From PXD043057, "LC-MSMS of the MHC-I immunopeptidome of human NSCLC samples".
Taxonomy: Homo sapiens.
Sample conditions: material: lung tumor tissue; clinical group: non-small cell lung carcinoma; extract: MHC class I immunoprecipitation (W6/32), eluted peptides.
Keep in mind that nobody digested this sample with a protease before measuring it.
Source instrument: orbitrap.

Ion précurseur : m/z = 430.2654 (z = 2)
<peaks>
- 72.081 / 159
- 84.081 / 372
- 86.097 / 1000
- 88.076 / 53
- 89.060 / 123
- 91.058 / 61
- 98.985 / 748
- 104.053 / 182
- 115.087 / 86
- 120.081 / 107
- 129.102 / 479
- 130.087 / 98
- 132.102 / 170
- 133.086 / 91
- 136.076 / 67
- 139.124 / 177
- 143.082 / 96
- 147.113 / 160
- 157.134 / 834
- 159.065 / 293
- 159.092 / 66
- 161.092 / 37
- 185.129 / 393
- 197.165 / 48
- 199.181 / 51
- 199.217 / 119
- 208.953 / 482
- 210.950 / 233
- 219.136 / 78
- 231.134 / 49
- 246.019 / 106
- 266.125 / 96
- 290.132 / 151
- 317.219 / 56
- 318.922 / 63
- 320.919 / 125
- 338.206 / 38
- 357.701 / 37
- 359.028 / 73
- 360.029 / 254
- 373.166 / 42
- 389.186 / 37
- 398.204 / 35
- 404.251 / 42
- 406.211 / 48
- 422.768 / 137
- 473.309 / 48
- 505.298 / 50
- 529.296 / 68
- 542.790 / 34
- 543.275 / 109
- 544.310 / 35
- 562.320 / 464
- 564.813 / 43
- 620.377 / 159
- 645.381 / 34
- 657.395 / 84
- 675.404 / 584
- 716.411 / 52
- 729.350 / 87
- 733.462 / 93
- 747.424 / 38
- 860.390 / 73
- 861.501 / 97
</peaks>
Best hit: ALLGTSGLK, 99%
Molecular formula: C38H70N10O12
Calculated mass: 858.5175 Da
Precursor error: -1.4 ppm
Taxon: Homo sapiens
Precursor neutral mass: 858.516 Da
Order not fixed by the main ion series: A1-L2, G7-L8
Ions assigned:
- 86.097: immonium L/I
- 157.134: a2
- 675.404: y7
- 129.102: y1-H2O
- 562.320: y6
- 185.129: b2
- 84.081: immonium K-NH3
- 147.113: y1
- 130.087: y1-NH3
- 657.395: y7-H2O
- 317.219: y3
- 505.298: y5
- 404.251: y4
- 338.206: y7++
- 544.310: y6-H2O